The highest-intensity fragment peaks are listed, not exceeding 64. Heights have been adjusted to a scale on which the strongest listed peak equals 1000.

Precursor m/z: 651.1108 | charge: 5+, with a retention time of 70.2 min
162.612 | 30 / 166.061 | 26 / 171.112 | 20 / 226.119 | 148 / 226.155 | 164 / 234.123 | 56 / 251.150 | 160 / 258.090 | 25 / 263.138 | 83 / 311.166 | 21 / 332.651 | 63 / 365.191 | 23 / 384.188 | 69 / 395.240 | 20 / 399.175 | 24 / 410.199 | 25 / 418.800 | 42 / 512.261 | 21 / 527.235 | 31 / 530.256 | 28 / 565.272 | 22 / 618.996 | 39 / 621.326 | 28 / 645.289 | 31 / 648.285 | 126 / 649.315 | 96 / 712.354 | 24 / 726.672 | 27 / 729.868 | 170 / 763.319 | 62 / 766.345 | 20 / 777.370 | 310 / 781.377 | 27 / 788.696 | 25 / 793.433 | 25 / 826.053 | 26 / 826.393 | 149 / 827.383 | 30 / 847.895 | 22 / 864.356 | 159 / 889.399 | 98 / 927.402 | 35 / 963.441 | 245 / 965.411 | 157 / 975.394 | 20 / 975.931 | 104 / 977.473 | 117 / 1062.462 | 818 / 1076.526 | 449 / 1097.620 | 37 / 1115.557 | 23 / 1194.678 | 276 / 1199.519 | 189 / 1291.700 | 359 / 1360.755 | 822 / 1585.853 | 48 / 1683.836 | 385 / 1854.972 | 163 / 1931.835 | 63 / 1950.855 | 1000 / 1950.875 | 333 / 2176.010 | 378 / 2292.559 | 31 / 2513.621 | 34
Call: LHNFHQLADPKPC(cam)FTFVHPTTDMNNNR (99%)
Formula: C143H211N43O41S2 | Precursor mass error: -0.4 ppm | Measured neutral mass: 3250.518 Da
Peak identities: 226.16 (internal PK), 251.15 (b2), 258.09 (internal PC(cam)), 365.19 (b3), 399.18 (internal HNF), 512.26 (b4), 527.24 (internal NFHQ), 530.26 (b9-NH3 2+), 565.27 (y14 3+), 621.33 (a5), 648.29 (y5), 649.32 (b5), 763.32 (y6), 777.37 (b6), 864.36 (y7), 927.40 (y15 2+), 965.41 (y8), 975.93 (y16 2+), 977.47 (b16 2+), 1062.46 (y9), 1076.53 (b9), 1199.52 (y10), 1950.86 (y16), 2176.01 (y18)

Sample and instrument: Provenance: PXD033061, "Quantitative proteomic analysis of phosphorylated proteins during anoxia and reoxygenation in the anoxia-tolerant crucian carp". Organism(s): Carassius carassius. Sample conditions: material: brain; extract: phosphopeptides (TiO2 enrichment). Enzymatic digestion was performed using trypsin. Analysis was carried out on Q Exactive.